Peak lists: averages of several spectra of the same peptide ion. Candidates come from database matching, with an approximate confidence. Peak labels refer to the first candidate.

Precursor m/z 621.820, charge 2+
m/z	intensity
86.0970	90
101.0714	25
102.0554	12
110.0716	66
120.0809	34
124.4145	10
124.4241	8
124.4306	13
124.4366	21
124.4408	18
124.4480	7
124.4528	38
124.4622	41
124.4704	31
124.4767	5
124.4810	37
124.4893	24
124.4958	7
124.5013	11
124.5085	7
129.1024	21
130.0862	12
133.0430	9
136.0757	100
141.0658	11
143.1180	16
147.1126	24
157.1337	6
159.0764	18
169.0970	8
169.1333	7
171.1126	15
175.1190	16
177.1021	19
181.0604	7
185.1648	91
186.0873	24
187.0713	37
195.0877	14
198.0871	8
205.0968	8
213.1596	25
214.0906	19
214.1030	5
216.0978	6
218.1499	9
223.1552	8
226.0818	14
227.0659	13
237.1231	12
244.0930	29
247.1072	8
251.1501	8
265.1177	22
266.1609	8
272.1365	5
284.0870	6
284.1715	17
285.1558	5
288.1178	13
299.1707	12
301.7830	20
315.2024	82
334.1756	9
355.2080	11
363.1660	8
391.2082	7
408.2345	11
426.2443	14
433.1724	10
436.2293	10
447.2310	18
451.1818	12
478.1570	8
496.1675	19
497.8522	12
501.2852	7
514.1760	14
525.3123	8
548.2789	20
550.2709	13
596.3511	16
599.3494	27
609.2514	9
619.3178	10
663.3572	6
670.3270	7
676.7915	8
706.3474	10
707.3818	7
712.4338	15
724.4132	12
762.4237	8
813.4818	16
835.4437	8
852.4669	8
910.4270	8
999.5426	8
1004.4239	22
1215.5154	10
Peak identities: 86.10 [immonium L/I]; 101.07 [a1]; 102.06 [immonium E]; 129.10 [y1-H2O]; 130.09 [y1-NH3]; 147.11 [y1]; 216.10 [a2]; 218.15 [y2]; 226.08 [b2-H2O]; 227.07 [b2-NH3]; 244.09 [b2]; 284.09 [b3-NH3]; 285.16 [internal VGQ]; 288.12 [internal GET]; 315.20 [y3]; 514.18 [b5-NH3]; 599.35 [y6]; 712.43 [y7]; 813.48 [y8]; 910.43 [b9-H2O]; 999.54 [y10]
Candidates:
* QDGETLVGQPAK (confidence 0.99)
Mods: none
Calculated mass: 1241.6252 Da
Protein match: Chaperone protein DnaK (dnaK, P0A6Y8)

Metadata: Sample: Escherichia coli. Note that fragmentation was by HCD.